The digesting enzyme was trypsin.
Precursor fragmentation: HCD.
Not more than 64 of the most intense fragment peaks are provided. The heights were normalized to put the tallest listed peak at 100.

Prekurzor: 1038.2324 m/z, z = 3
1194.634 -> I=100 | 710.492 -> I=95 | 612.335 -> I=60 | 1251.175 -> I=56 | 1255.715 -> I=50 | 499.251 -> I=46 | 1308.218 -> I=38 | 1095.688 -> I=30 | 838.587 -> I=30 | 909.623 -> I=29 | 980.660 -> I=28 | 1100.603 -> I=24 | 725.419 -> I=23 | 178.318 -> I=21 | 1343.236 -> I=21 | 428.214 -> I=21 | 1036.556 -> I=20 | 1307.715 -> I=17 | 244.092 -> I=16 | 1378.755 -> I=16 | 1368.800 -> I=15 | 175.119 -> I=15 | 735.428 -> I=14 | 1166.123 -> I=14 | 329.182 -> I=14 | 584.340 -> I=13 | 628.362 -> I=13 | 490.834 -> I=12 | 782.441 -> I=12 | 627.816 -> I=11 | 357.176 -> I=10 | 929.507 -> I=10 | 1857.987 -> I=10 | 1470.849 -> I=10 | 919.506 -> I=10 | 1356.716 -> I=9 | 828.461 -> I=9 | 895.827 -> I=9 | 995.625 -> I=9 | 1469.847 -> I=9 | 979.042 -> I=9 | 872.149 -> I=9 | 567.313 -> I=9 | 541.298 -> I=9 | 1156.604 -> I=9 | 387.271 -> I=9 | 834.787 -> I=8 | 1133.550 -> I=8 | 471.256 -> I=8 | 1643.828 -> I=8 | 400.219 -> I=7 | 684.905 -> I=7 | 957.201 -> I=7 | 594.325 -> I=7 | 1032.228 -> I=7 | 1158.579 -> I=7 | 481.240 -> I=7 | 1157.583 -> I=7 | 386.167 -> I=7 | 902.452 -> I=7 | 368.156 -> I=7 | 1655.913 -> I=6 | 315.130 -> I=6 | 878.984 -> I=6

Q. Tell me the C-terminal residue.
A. The residue is arginine (R).

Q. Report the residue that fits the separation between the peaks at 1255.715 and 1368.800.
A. A residue mass of 113.084, that of leucine or isoleucine (L/I), matches the observed gap of 113.085.

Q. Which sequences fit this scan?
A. AGDIAALIGMKDVTTGETLC(+57.02)DAAKPIILVR (confidence 99%)

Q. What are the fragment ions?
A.
mz,ion
175.119,y1
244.092,b3
329.182,a4
357.176,b4
387.271,y3
400.219,a5
428.214,b5
471.256,a6
481.240,b6-H2O
490.834,y9^2
499.251,b6
584.340,a7
594.325,b7-H2O
612.335,b7
628.362,y11^2
684.905,y12^2
710.492,y6
725.419,b8
735.428,y13^2
782.441,b9
828.461,y15^2
838.587,y7
878.984,y16^2
909.623,y8
929.507,y17^2
957.201,y27^3
979.042,y18^2
980.660,y9
1032.228,parent-H2O^3
1036.556,y19^2
1095.688,y10
1100.603,y20^2
1156.604,b12
1166.123,y21^2
1194.634,y22^2
1251.175,y23^2
1255.715,y11
1307.715,y24^2
1308.218,y24^2 iso1
1343.236,y25^2
1356.716,b14
1368.800,y12
1378.755,y26^2
1469.847,y13
1470.849,y13 iso1
1643.828,b17
1655.913,y15